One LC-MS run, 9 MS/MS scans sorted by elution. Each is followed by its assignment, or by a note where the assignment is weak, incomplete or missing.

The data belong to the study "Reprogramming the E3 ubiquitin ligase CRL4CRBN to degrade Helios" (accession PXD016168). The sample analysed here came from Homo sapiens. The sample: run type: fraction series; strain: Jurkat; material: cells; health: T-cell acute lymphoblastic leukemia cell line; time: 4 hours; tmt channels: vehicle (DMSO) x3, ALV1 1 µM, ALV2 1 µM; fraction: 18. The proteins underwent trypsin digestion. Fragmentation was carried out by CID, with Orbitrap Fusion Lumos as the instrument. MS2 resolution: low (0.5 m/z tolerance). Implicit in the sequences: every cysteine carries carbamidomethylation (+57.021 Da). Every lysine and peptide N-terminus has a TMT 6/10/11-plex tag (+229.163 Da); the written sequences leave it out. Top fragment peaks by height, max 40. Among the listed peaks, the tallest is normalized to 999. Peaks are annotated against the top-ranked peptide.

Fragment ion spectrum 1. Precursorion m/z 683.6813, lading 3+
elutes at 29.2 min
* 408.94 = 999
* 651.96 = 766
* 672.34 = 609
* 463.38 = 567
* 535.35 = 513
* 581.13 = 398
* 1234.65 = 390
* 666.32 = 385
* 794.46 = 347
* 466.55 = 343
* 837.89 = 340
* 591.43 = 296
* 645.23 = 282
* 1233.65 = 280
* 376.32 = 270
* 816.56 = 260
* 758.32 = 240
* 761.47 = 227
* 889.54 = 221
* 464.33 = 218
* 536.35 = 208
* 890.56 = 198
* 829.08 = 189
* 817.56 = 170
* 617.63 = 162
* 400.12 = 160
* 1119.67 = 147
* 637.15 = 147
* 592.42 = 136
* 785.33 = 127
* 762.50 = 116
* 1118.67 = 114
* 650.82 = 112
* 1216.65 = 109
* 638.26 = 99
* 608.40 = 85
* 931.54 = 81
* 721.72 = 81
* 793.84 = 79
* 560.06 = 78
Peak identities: 376.32: y1+, 463.38: y2+, 591.43: y3+, 816.56: y5+, 408.94: y5++, 931.54: y6+, 466.55: y6++, 581.13: y8++, 645.23: y9++, 758.32: y11++, 829.08: y13++, 535.35: b3+, 761.47: b5+, 889.54: b6+, 1118.67: b8+, 560.06: b8++, 1233.65: b9+, 617.63: b9++, 608.40: b9-H2O++, 536.35: b3+ isotope, 592.42: y3+ isotope, 762.50: b5+ isotope, 817.56: y5+ isotope
Peptide: YAAPEQNN[Deamidated]DPQQSK 50%; YAAPEQN[Deamidated]NDPQQSK 30%; YAAPEQ[Deamidated]NNDPQQSK 15%
These differ only in where the modification sits.
Source protein: WD repeat-containing protein 36 (WDR36, Q8NI36)
Location: 745-758
Precursor neutral mass: 2048.022 Da

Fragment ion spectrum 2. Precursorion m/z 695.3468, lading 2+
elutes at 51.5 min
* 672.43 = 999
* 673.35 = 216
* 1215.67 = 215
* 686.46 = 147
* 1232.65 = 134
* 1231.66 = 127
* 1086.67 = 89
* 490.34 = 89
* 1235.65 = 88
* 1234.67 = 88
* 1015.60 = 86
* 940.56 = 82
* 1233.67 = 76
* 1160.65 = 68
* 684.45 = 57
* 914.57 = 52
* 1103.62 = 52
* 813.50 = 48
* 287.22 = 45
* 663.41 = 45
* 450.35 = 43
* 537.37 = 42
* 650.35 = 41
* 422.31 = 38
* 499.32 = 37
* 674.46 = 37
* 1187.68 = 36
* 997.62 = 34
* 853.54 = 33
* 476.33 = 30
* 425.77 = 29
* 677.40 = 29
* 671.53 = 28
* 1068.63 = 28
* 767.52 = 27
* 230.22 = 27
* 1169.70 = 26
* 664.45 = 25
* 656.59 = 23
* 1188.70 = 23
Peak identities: 476.33: y4+, 853.54: y7+, 940.56: y8+, 1103.62: y9+, 450.35: b2+, 537.37: b3+, 684.45: b4+, 813.50: b5+, 914.57: b6+, 1015.60: b7+, 1086.67: b8+, 1215.67: b9+, 997.62: b7-H2O+, 1068.63: b8-H2O+, 422.31: a2+, 656.59: a4+, 1187.68: a9+, 686.46: precursor-H2O++
Peptide: GYSFT[Formyl]TTAER 65%; GYSFTT[Formyl]TAER 25%
These differ only in where the modification sits.
Precursor neutral mass: 1388.679 Da

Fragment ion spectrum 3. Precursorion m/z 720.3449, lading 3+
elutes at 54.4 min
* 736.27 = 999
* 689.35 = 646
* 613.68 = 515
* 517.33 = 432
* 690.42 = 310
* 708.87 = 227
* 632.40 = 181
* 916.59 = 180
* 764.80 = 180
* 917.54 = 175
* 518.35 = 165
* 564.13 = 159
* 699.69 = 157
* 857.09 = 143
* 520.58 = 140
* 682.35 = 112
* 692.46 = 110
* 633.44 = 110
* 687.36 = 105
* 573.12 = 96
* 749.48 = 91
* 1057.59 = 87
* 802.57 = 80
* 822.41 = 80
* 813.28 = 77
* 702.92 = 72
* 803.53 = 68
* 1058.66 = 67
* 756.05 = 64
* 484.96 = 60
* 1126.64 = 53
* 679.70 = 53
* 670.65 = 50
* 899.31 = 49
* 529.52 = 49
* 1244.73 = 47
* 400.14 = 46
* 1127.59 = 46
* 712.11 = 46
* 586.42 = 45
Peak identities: 517.33: y5+, 632.40: y6+, 689.35: y7+, 802.57: y8+, 916.59: y9+, 1057.59: b8+, 573.12: b9++, 679.70: b11++, 736.27: b12++, 1126.64: b9-H2O+, 564.13: b9-H2O++, 613.68: b10-H2O++, 764.80: b13++ or y15++, 518.35: y5+ isotope, 690.42: y7+ isotope, 1058.66: b8+ isotope
Peptide: QSSVSS[Phospho]TASVNLGDPGSTR 25%; QSS[Phospho]VSSTASVNLGDPGSTR 20%; QS[Phospho]SVSSTASVNLGDPGSTR 20%; QSSVS[Phospho]STASVNLGDPGSTR 15%
These differ only in where the modification sits.
Precursor neutral mass: 2158.013 Da

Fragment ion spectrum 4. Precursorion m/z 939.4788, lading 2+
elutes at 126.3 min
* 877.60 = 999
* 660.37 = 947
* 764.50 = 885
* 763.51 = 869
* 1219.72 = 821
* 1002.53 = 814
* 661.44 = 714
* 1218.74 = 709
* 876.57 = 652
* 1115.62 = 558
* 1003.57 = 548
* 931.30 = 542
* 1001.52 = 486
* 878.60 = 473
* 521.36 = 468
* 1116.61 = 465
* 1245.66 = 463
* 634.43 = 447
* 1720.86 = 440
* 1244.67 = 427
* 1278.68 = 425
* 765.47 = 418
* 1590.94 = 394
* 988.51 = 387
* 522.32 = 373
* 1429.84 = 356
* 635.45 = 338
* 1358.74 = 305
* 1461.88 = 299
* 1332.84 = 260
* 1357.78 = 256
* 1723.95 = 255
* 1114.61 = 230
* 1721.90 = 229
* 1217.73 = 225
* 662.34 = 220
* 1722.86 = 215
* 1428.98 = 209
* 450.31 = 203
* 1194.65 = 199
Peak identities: 660.37: y5+, 1001.52: y8+, 1114.61: y9+, 1590.94: y13+, 450.31: b2+, 521.36: b3+, 634.43: b4+, 763.51: b5+, 876.57: b6+, 1217.73: b9+
Peptide: GYAIELPEDIEENR isolated at M+1 90%; GYAIELPEDIEEN[Deamidated]R 5%
The 1 Da shift has two readings: isotope or deamidation.
Elemental formula: C79[13C]4H130N19[15N]O29
Monoisotopic mass: 1875.9417 Da
Source protein: Tudor and KH domain-containing protein (TDRKH, Q9Y2W6)
Location: 490-503
Precursor neutral mass: 1876.943 Da (M+1 peak)

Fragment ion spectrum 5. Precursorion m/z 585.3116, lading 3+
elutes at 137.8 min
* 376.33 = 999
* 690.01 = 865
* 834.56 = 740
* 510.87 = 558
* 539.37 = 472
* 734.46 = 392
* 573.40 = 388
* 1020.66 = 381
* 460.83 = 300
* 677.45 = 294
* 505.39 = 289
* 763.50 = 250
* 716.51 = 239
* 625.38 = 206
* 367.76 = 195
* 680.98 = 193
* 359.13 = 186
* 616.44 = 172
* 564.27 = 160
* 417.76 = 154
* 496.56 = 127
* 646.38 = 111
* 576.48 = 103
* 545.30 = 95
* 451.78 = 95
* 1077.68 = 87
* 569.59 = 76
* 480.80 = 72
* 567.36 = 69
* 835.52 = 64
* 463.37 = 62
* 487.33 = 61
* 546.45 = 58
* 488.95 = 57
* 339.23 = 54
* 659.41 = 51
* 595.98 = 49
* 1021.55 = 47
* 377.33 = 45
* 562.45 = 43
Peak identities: 376.33: y1+, 505.39: y2+, 562.45: y3+, 677.45: y4+, 339.23: y4++, 734.46: y5+, 367.76: y5++, 460.83: y6++, 496.56: y7++, 616.44: b4+, 763.50: b5+, 834.56: b6+, 417.76: b6++, 1020.66: b7+, 510.87: b7++, 1077.68: b8+, 539.37: b8++, 625.38: b10++, 690.01: b11++, 545.30: y3-NH3+, 659.41: y4-H2O+, 716.51: y5-H2O+, 451.78: y6-H2O++, 680.98: b11-H2O++, 377.33: y1+ isotope, 835.52: b6+ isotope, 1021.55: b7+ isotope
Peptide: DGTLFAWGN[Deamidated]GEK 98%
Elemental formula: C74[13C]8H122N16[15N]2O24
Monoisotopic mass: 1752.9088 Da
Source protein: Eukaryotic translation initiation factor 2A (EIF2A, Q9BY44)
Location: 47-58
Precursor neutral mass: 1752.913 Da

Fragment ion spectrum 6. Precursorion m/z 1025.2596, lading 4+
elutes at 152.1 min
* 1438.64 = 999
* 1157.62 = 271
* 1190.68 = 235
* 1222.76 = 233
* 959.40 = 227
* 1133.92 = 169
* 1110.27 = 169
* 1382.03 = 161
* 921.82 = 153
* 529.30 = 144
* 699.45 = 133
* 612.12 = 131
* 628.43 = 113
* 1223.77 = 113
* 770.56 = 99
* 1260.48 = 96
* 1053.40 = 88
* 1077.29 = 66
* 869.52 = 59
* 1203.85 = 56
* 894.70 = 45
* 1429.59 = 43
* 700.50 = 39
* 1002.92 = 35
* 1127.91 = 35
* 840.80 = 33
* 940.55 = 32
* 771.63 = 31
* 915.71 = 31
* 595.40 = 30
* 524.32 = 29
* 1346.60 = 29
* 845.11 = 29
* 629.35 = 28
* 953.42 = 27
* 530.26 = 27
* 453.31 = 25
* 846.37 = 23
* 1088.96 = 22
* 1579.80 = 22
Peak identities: 529.30: y5+, 628.43: y6+, 699.45: y7+, 869.52: y9+, 940.55: y10+, 1222.76: y14+, 612.12: y14++, 1110.27: y34+++, 959.40: b15++, 1053.40: b17++, 1260.48: b21++, 1346.60: b23++, 1438.64: b25++, 1579.80: b29++, 770.56: b5+ or y8+, 530.26: y5+ isotope, 629.35: y6+ isotope, 700.50: y7+ isotope, 1223.77: y14+ isotope
Peptide: TQTLPSEN[Deamidated]SEESRVESTADDLGDALPGGAAVAAVPDAAR 50%; TQ[Deamidated]TLPSENSEESRVESTADDLGDALPGGAAVAAVPDAAR 30%; TQTLPSENSEESRVESTADDLGDALPGGAAVAAVPDAAR isolated at M+1 5%
The 1 Da shift has two readings: isotope or deamidation.
Source protein: Ribosomal oxygenase 1 (RIOX1, Q9H6W3)
Location: 55-93
Precursor neutral mass: 4097.009 Da

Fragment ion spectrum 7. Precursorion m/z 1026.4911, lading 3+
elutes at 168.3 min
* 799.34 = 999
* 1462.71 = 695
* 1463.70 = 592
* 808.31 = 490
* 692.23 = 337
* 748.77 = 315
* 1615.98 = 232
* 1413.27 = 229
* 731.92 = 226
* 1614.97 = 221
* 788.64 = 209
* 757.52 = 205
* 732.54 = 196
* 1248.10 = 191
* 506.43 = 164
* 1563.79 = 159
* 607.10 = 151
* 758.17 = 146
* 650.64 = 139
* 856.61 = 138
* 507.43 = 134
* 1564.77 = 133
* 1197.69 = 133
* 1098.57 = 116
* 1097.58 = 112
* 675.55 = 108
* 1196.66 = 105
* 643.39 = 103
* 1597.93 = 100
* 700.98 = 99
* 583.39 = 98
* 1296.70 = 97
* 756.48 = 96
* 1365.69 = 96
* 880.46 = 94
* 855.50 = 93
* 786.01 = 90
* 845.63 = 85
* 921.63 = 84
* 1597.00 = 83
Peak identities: 583.39: y5+, 1365.69: y12+, 1462.71: y13+, 731.92: y13++, 1563.79: y14+, 921.63: b6+, 607.10: b9++, 650.64: b10++, 700.98: b11++, 757.52: b12++, 1614.97: b13+, 808.31: b13++, 856.61: b14++, 1248.10: b21++, 880.46: y16-H2O++, 1597.00: b13-H2O+, 799.34: b13-H2O++, 675.55: a4+, 1463.70: y13+ isotope, 1564.77: y14+ isotope, 1597.93: b13-H2O+ isotope, 1615.98: b13+ isotope
Peptide: LSCLFAGPHSTLTPPCSPPEDGLCPH isolated at M+1 90%
Elemental formula: C131[13C]4H207N34[15N]O41S3
Monoisotopic mass: 3075.4455 Da
Source protein: Sorting nexin-8 (SNX8, Q9Y5X2)
Location: 440-465
Precursor neutral mass: 3076.451 Da (M+1 peak)

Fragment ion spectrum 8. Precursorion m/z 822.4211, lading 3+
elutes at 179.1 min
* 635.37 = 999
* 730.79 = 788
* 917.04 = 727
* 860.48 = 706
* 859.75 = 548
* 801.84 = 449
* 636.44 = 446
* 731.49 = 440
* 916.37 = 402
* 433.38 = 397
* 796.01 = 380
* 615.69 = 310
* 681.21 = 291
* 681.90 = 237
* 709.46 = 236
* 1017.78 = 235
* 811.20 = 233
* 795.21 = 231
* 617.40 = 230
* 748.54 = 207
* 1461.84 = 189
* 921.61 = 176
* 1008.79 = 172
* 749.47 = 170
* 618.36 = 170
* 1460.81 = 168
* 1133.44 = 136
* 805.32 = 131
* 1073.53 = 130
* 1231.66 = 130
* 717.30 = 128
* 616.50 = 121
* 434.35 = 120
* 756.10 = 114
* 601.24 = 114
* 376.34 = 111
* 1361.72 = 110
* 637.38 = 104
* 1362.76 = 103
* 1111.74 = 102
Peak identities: 376.34: y1+, 433.38: y2+, 635.37: y4+, 748.54: y5+, 615.69: b11++, 681.21: b12++, 730.79: b13++, 795.21: b14++, 859.75: b15++, 916.37: b16++, 617.40: y4-H2O+, 731.49: y5-NH3+, 917.04: y15-H2O++, 434.35: y2+ isotope, 636.44: y4+ isotope
Peptide: VAGTGEGGLEEMVEELN[Deamidated]SGK 55%
Precursor neutral mass: 2464.241 Da

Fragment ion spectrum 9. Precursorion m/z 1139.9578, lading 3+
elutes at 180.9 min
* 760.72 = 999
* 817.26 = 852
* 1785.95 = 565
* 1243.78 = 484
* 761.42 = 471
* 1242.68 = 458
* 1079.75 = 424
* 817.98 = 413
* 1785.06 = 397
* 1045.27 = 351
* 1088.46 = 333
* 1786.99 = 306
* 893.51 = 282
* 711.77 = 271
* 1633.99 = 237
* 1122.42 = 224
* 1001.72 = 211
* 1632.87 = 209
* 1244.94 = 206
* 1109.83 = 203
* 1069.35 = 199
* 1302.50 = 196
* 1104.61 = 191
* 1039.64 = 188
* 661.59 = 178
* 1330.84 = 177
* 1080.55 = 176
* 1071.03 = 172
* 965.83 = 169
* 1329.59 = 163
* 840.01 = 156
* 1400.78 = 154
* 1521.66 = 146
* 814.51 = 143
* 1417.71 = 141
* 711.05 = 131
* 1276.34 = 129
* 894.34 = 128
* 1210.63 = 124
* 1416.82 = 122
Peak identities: 814.51: y5+, 1242.68: y9+, 1329.59: y10+, 1416.82: y11+, 1785.06: y15+, 661.59: b11++, 711.05: b12++, 760.72: b13++, 1632.87: b14+, 817.26: b14++, 965.83: b17++, 1088.46: b20++, 1302.50: b24++, 1521.66: b28++, 1039.64: y18-H2O++ or y28+++, 1633.99: b14+ isotope
Peptide: ASALSEHISPVVVIPAEASSPDSEPVLEK isolated at M+1 90%
Elemental formula: C146[13C]8H252N34[15N]2O50
Monoisotopic mass: 3415.8492 Da
Source protein: Huntingtin-interacting protein 1 (HIP1, O00291)
Location: 301-329
Precursor neutral mass: 3416.852 Da (M+1 peak)